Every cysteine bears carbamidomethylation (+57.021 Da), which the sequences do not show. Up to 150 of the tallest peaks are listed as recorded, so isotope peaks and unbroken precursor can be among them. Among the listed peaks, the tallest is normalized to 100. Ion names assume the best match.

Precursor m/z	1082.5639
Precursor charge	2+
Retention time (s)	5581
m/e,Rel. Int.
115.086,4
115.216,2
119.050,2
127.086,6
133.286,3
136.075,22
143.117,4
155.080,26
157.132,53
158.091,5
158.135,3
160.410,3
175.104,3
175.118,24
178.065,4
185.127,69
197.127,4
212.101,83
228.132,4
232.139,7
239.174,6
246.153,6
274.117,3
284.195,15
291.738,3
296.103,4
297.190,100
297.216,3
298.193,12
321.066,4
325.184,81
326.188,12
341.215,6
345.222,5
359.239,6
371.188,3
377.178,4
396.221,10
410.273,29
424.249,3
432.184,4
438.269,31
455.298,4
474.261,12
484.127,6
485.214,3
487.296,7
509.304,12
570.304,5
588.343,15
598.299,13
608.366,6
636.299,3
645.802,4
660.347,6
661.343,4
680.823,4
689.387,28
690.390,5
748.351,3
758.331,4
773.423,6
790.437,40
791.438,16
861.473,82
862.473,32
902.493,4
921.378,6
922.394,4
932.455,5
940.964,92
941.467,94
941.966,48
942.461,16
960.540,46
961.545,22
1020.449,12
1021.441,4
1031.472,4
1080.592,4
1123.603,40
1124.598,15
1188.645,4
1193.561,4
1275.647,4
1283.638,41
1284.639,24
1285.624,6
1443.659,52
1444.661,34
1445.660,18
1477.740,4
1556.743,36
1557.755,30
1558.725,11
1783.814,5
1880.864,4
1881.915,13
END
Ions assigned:
175.118: y1 +R
246.153: y2 +A
359.239: y3 +L
487.296: y4 +Q
588.343: y5 +T
689.387: y6 +T
790.437: y7 +T
861.473: y8 +A
960.540: y9 +V
1123.603: y10 +Y
1283.638: y11 +C
1443.659: y12 +C
1556.743: y13 +L
940.964: y17^2
185.127: b2 +AL
284.195: b3 +V
438.269: b5 +PG
158.091: y1-17
932.455: y17-17^2
1285.624: b12-18
157.132: a2
410.273: a5
127.086: internal-PG-28
155.080: internal-PG
197.127: internal-VP
212.101: internal-PGG
228.132: internal-GGI
321.066: internal-CC
325.184: internal-PGGI
341.215: internal-GGIL
484.127: internal-CCY
598.299: internal-PGGILC
136.075: immonium Y
158.135: a2 13C
326.188: internal-PGGI 13C
690.390: y6 13C
791.438: y7 13C
862.473: y8 13C
941.467: y17^2 13C
941.966: y17^2 13C2
942.461: y17^2 13C3
961.545: y9 13C
1124.598: y10 13C
1284.639: y11 13C
1444.661: y12 13C
1445.660: y12 13C2
1557.755: y13 13C
First choice: ALVPGGILCCYVATTTQLAR
How sure: 99%
Modified residues: only the fixed ones; Chemical formula: C94H158N26O28S2; Calculated monoisotopic mass: 2163.1180 Da; Precursor mass error: -2.2 ppm; Share of listed intensity explained: 79%; Observed mass: 2163.113 Da; Residues whose order the peaks leave open: A1-L2, P4-G5, G6-I7

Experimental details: Sample species: Streptomyces coelicolor A3(2). The study tests whether the antibiotic-responsive transcription factor WblC (WhiB7) changes the protein composition of ribosomes during tetracycline stress in Streptomyces coelicolor. 70S ribosome fractions from untreated wild type, tetracycline-treated wild type and tetracycline-treated ΔwblC cells were compared by label-free quantitative proteomics. Sample details: strain: A3(2); material: 70S ribosome fraction; genotype: wild type; treatment: untreated. Enzyme: trypsin. Acquired on Q Exactive with HCD.